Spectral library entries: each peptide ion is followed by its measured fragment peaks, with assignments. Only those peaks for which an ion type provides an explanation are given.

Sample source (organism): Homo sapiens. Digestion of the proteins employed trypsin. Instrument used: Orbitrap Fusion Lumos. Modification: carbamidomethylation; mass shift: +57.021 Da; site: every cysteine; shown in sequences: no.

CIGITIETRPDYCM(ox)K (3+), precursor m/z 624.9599
* (246.127;988) [a2]
* (272.160;45) [GIT internal]
* (274.122;176) [b2]
* (331.143;177) [b3]
* (543.739;49) [y8(2+)]
* (553.244;43) [y4-CH4SO]
* (617.242;64) [y4]
* (618.957;75) [precursor-H2O(3+)]
* (632.803;44) [y10-CH4SO(2+)]
* (664.803;78) [y10(2+)]
* (683.327;189) [y11-CH4SO(2+)]
* (715.326;351) [y11(2+)]
* (768.380;539) [y13-CH4SO(2+)]
* (771.868;77) [y12(2+)]
* (800.379;1000) [y13(2+)]
* (829.323;47) [y6]
* (856.920;47) [y14(2+)]
* (1215.514;44) [y9]
Conf.: firm, 99%